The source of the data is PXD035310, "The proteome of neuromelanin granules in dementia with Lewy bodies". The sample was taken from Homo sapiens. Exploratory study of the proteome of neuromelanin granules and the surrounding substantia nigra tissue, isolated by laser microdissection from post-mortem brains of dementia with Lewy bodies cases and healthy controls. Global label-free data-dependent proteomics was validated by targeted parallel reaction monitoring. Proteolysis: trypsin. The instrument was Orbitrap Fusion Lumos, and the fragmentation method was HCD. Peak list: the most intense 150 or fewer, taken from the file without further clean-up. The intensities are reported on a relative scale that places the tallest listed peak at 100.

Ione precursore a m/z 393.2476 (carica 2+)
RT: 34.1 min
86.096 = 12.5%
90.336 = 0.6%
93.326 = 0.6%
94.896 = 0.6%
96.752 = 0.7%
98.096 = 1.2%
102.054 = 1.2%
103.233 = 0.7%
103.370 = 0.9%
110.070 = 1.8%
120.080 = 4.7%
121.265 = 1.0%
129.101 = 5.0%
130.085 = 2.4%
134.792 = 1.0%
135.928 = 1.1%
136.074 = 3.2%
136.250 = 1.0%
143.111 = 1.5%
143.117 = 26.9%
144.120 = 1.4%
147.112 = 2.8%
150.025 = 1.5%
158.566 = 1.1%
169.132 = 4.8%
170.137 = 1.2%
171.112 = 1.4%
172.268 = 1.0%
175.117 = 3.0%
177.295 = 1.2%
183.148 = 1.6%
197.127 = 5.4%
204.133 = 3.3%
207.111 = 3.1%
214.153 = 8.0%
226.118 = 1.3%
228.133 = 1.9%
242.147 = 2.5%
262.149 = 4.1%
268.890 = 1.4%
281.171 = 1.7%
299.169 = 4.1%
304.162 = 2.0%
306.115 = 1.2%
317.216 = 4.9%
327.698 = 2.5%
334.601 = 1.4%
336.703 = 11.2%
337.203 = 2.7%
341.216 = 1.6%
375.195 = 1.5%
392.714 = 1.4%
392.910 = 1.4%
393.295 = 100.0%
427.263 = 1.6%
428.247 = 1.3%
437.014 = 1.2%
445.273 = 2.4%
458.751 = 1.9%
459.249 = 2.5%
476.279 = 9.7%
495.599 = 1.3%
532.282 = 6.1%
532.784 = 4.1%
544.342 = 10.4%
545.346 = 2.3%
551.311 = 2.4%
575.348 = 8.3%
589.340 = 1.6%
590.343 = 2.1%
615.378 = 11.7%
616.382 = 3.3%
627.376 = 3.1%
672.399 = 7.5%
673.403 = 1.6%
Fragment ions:
- L/I immonium, 86.096
- y1-H2O, 129.101
- y1-NH3, 130.085
- a1, 143.117
- a1 13C, 144.120
- y1, 147.112
- b1, 171.112
- y2, 204.133
- a2, 214.153
- internal VQ, 228.133
- b2, 242.147
- internal AVQ, 299.169
- y3, 317.216
- b3, 341.216
- y4-H2O, 427.263
- y4-NH3, 428.247
- y4, 445.273
- y5, 544.342
- y5 13C, 545.346
- y6, 615.378
- y6 13C, 616.382
Peptide matches:
#1 (+57.02)-LAVQIGK | likely
Observed mass: 784.481 Da